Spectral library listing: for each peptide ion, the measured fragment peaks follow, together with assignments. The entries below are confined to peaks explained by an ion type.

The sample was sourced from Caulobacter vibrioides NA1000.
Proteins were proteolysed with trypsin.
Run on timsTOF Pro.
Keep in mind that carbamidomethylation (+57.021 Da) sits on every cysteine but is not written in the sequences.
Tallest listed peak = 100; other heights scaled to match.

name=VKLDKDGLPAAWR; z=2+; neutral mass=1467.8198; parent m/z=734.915
341.255, 2 (b3)
600.321, 9 (y5)
685.381, 3 (y12 2+)
699.409, 2 (b6)
770.426, 7 (y7)
869.515, 2 (b8)
1013.560, 2 (y9)
1128.586, 2 (y10)
1241.673, 5 (y11)
1468.828, 100 (prec)
$$$$
Estimated confidence: near certain, 99%